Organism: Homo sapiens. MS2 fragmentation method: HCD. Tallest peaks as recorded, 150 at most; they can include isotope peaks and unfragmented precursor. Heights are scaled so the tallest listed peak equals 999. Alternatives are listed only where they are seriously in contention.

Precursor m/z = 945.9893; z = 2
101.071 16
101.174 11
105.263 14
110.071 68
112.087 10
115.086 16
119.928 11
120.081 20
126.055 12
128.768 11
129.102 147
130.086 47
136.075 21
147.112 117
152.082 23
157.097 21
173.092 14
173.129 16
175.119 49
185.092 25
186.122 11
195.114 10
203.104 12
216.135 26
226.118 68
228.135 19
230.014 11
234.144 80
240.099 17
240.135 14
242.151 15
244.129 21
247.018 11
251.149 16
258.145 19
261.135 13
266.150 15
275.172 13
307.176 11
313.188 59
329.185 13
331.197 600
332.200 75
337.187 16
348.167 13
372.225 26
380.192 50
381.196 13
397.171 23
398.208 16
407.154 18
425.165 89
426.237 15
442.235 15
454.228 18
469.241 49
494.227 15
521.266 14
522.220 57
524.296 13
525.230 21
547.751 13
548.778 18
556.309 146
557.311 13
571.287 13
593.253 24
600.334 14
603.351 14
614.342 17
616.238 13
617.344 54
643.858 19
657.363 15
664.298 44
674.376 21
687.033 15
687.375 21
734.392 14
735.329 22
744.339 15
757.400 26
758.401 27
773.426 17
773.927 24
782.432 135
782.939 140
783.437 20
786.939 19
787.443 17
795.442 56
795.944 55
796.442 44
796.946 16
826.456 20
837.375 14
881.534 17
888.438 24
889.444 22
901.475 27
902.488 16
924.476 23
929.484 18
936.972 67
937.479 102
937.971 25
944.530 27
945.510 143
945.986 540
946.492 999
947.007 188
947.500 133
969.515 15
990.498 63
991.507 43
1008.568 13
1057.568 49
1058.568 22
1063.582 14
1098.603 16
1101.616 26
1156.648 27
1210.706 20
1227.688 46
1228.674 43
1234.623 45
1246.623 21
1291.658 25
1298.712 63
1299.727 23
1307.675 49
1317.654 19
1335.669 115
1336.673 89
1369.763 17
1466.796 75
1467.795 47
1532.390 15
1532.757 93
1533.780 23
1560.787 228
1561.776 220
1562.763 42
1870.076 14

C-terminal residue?
Lysine (K).

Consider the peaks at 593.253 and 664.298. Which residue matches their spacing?
Observed 71.045, residue mass 71.037, matched to alanine (A).

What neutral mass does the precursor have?
It is 1889.964 Da, since (m/z − 1.00728) × 2 gives that value.

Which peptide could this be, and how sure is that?
(-17.03)-QESPPAAAVRPFTPQPSK
Estimated confidence: almost certain

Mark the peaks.
101.071 imm(Q), 112.087 imm(R-NH3), 120.081 imm(F), 129.102 y1-H2O, 130.086 y1-NH3, 147.112 y1, 157.097 int(SP-CO), 185.092 int(SP), 195.114 int(PP), 216.135 y2-H2O, 226.118 int(PQ), 234.144 y2, 240.135 int(PAA), 242.151 int(AAV), 266.150 int(PPA), 313.188 y3-H2O, 331.197 y3, 332.200 y3 13C, 337.187 int(PPAA), 397.171 a4, 407.154 b4-H2O, 425.165 b4, 442.235 y4-NH3, 494.227 a5, 522.220 b5, 556.309 y5, 557.311 y5 13C, 571.287 int(PFTPQ), 593.253 b6, 614.342 y11(2+), 657.363 y6, 664.298 b7, 735.329 b8, 773.426 y15-H2O(2+), 773.927 y15-NH3(2+), 782.432 y15(2+), 782.939 y15(2+) 13C, 783.437 y15(2+) 13C2, 901.475 y8, 936.972 precursor-H2O(2+), 937.479 precursor-NH3(2+), 945.986 precursor(2+), 946.492 precursor(2+) 13C, 990.498 b10, 991.507 b10 13C, 1057.568 y9, 1058.568 y9 13C, 1156.648 y10, 1227.688 y11, 1234.623 b12, 1298.712 y12, 1307.675 a13, 1317.654 b13-H2O, 1335.669 b13, 1336.673 b13 13C, 1369.763 y13, 1466.796 y14, 1467.795 y14 13C, 1560.787 b15